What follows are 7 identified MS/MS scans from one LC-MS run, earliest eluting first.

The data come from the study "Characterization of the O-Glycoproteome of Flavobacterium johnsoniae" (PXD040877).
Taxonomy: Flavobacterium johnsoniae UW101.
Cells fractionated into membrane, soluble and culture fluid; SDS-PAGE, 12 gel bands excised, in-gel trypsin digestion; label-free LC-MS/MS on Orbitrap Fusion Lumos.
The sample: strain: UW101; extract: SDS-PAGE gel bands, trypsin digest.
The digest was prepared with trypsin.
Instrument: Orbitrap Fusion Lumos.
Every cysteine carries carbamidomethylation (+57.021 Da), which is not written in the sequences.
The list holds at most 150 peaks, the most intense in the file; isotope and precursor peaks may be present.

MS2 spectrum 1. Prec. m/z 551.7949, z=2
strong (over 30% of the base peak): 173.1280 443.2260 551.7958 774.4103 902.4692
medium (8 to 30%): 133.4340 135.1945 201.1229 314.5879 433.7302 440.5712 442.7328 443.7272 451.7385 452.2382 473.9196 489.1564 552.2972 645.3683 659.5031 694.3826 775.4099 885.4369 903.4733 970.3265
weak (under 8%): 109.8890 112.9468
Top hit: SLQENEVRK
Posterior probability: 90%
Modified residues: none | Chemical formula: C45H79N15O17 | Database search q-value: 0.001 | Precursor neutral mass: 1101.575 Da
Interpreted peaks:
mz,ion
645.37,y5
774.41,y6
902.47,y7
451.74,y7(2+)
201.12,b2
885.44,y7-NH3
442.73,y7-H2O(2+)
443.23,y7-NH3(2+)
173.13,a2
551.80,prec(2+)
443.73,y7-NH3(2+) M+1
452.24,y7(2+) M+1
552.30,prec(2+) M+1
775.41,y6 M+1
903.47,y7 M+1

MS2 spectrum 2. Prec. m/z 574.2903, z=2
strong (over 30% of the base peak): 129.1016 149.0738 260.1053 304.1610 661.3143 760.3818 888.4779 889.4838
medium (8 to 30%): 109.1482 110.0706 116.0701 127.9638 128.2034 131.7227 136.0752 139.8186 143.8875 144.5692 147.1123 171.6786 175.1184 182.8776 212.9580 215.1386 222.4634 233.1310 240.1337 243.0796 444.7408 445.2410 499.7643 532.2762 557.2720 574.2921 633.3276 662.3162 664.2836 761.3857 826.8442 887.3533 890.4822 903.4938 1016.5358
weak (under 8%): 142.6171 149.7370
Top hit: MQKVEIDER
Posterior probability: 99%
Modified residues: none | Chemical formula: C47H82N14O17S | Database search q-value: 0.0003 | Precursor neutral mass: 1146.566 Da
Interpreted peaks:
mz,ion
175.12,y1
304.16,y2
532.28,y4
661.31,y5
760.38,y6
888.48,y7
444.74,y7(2+)
1016.54,y8
260.11,b2
499.76,y8-H2O(2+)
243.08,b2-NH3
574.29,prec(2+)
445.24,y7(2+) M+1
662.32,y5 M+1
761.39,y6 M+1
889.48,y7 M+1
890.48,y7 M+2

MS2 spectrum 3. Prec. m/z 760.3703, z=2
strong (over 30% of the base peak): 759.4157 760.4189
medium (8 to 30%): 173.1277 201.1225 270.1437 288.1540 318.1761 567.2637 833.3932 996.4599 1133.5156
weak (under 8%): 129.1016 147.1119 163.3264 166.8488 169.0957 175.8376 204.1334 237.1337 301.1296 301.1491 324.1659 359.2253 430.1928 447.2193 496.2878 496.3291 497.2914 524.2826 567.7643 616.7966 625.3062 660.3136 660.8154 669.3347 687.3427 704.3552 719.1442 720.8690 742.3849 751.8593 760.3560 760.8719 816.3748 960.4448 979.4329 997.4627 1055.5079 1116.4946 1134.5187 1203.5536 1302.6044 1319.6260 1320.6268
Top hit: TVSVHYEGSLENGK
Posterior probability: 99%
Modified residues: none | Chemical formula: C65H102N18O24 | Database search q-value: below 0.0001 | Precursor neutral mass: 1518.726 Da
Interpreted peaks:
mz,ion
147.11,y1
204.13,y2
318.18,y3
447.22,y4
704.36,y7
833.39,y8
996.46,y9
1133.52,y10
567.26,y10(2+)
616.80,y11(2+)
1319.63,y12
660.31,y12(2+)
201.12,b2
288.15,b3
524.28,b5
687.34,b6
960.44,b9
129.10,y1-H2O
301.15,y3-NH3
430.19,y4-NH3
979.43,y9-NH3
1116.49,y10-NH3
1302.60,y12-NH3
270.14,b3-H2O
669.33,b6-H2O
1055.51,b10-H2O
173.13,a2
496.29,a5
751.86,prec-NH3(2+)
237.13,int VH
301.13,int HY
324.17,int SVH
497.29,a5 M+1
567.76,y10(2+) M+1
660.82,y12(2+) M+1
997.46,y9 M+1
1134.52,y10 M+1
1320.63,y12 M+1

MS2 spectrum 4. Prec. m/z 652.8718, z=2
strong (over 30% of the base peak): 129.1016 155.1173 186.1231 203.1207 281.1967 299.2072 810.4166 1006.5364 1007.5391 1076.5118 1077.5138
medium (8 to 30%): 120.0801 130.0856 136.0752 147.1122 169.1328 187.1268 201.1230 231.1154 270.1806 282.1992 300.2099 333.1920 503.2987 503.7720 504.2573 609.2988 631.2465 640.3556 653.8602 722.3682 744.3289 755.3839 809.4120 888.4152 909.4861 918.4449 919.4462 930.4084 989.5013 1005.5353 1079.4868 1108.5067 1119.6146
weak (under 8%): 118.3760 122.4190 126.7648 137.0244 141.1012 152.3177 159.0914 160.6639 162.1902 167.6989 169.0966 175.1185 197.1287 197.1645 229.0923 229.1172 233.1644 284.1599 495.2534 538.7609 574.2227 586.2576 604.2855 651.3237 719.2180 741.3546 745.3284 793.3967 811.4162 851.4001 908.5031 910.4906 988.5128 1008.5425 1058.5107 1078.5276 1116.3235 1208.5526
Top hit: GKLPVSINNSFK with an M+1 precursor
Posterior probability: 90%
Modified residues: none | Chemical formula: C59H98N16O17 | Precursor neutral mass: 1303.729 Da (M+1 peak)
Interpreted peaks:
mz,ion
147.11,y1
495.25,y4
609.30,y5
809.41,y7
1005.54,y9
186.12,b2
299.21,b3
129.10,y1-H2O
130.09,y1-NH3
988.51,y9-NH3
169.10,b2-NH3
281.20,b3-H2O
284.16,int PVS
120.08,imm(F)
187.13,b2 M+1
282.20,b3-H2O M+1
300.21,b3 M+1
810.42,y7 M+1
811.42,y7 M+2
1006.54,y9 M+1
1007.54,y9 M+2
1008.54,y9 M+3

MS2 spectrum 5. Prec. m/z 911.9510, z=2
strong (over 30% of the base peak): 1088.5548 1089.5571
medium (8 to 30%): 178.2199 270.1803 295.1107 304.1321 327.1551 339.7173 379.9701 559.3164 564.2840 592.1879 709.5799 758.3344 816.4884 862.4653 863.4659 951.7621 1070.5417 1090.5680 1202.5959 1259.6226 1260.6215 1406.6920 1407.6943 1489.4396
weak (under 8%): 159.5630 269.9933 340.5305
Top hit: IGVM[Oxidation]FGNPETTTGGNALK
Posterior probability: 90%
Modified residues: oxidation on M4 | Chemical formula: C78H127N21O27S | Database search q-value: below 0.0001 | Precursor neutral mass: 1821.887 Da
Interpreted peaks:
mz,ion
559.32,y6
862.47,y9
1088.55,y11
1202.60,y12
1259.62,y13
1406.69,y14
270.18,b3
564.28,b5
1070.54,y11-H2O
295.11,int M[Oxidation]F
304.13,int GVM[Oxidation]
863.47,y9 M+1
1089.56,y11 M+1
1090.57,y11 M+2
1407.69,y14 M+1

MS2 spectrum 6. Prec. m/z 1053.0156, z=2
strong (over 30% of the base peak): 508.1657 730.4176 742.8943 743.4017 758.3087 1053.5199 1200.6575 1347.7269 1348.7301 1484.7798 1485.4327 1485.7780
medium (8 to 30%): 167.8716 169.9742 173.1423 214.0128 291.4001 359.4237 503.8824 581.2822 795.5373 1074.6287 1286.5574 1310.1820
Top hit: DYNDIHFELIDQKGEIR
Posterior probability: 90%
Modified residues: none | Chemical formula: C93H141N25O31 | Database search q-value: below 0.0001 | Precursor neutral mass: 2104.017 Da
Interpreted peaks:
mz,ion
730.42,y6
1200.66,y10
1347.73,y11
1484.78,y12
742.89,y12(2+)
508.17,b4
758.31,b6
743.40,y12(2+) M+1
1348.73,y11 M+1
1485.78,y12 M+1

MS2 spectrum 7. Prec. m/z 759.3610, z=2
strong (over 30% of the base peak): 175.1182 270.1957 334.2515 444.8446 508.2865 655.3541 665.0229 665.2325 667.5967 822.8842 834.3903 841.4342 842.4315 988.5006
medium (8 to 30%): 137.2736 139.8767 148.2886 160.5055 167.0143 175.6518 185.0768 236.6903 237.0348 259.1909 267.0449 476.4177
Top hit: EASNQFWFGYIR
Posterior probability: 90%
Modified residues: none | Chemical formula: C72H96N18O19 | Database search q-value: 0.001 | Precursor neutral mass: 1516.707 Da
Interpreted peaks:
mz,ion
175.12,y1
508.29,y4
655.35,y5
841.43,y6
988.50,y7
842.43,y6 M+1